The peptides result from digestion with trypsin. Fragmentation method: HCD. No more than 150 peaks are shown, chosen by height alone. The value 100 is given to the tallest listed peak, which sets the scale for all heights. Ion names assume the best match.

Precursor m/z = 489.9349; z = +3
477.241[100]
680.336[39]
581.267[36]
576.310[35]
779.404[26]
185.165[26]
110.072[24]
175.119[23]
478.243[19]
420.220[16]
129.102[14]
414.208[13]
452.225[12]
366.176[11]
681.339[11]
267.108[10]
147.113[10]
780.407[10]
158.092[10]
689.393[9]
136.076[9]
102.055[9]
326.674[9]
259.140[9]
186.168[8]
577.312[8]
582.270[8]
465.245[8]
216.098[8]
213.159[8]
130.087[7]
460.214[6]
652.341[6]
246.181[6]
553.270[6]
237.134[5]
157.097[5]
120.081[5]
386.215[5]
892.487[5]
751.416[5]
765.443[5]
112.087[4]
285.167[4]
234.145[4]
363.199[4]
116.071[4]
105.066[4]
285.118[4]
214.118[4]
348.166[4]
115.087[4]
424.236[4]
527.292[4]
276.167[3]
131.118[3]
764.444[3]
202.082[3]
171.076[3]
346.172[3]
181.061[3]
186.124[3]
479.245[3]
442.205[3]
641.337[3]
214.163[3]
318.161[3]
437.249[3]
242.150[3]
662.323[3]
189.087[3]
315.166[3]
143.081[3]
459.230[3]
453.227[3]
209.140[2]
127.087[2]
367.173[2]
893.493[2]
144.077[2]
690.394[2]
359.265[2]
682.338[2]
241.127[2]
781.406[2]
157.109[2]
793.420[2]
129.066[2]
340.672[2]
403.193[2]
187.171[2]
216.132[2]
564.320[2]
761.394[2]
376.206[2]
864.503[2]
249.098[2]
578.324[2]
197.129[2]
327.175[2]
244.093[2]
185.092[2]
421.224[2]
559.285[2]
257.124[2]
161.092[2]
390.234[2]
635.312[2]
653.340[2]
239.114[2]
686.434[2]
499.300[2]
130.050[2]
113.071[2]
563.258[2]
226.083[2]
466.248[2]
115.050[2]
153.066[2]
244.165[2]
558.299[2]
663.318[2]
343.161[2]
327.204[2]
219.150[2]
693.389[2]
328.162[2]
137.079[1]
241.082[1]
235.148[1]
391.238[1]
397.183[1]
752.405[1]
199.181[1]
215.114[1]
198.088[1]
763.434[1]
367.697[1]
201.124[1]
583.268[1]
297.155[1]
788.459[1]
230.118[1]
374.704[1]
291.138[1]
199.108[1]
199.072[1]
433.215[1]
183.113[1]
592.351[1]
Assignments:
- 102.055: Imm-E
- 110.072: Imm-H
- 112.087: Imm-R-NH3
- 115.050: int GG
- 129.102: int VG-CO
- 157.097: int VG
- 157.109: y1-H2O
- 158.092: y1-NH3
- 161.092: int ST-CO
- 171.076: int ST-H2O
- 175.119: y1
- 185.165: int VL-CO
- 186.168: int VL-CO isotope
- 187.171: int VL-CO 2nd isotope
- 189.087: int ST
- 198.088: b2-H2O
- 199.072: b2-NH3
- 202.082: int GGS
- 209.140: int VH-CO
- 213.159: int VL
- 214.118: int VGG
- 214.163: int VL isotope
- 216.098: b2
- 230.118: y5-H2O++
- 237.134: int VH
- 239.114: int HE-CO
- 249.098: int HE-H2O
- 259.140: y2-NH3
- 267.108: int HE
- 276.167: y2
- 291.138: b5++
- 297.155: b3-H2O
- 315.166: b3
- 327.204: int LVGG
- 340.672: b6++
- 346.172: y3-NH3
- 348.166: int VHE-H2O
- 363.199: y3
- 366.176: int VHE
- 403.193: y4-NH3
- 420.220: y4
- 421.224: y4 isotope
- 452.225: b4
- 453.227: b4 isotope
- 459.230: y5-H2O
- 460.214: y5-NH3
- 465.245: int VHEV
- 466.248: int VHEV isotope
- 477.241: y5
- 478.243: y5 isotope
- 479.245: y5 2nd isotope
- 553.270: a5
- 558.299: y6-H2O
- 559.285: y6-NH3
- 563.258: b5-H2O
- 576.310: y6
- 577.312: y6 isotope
- 581.267: b5
- 582.270: b5 isotope
- 583.268: b5 2nd isotope
- 652.341: a6
- 653.340: a6 isotope
- 662.323: b6-H2O
- 680.336: b6
- 681.339: b6 isotope
- 682.338: b6 2nd isotope
- 689.393: y7
- 690.394: y7 isotope
- 761.394: b7-H2O
- 779.404: b7
- 780.407: b7 isotope
- 781.406: b7 2nd isotope
- 788.459: y8
- 892.487: b8
- 893.493: b8 isotope
Match: SQVHEVVLVGGSTR
ID confidence: almost certain, 99%
Modified residues: none
Mass error: -0.9 ppm
Share of listed intensity explained: 75%
Bond coverage: 12 of 13
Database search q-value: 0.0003
Measured neutral mass: 1466.783 Da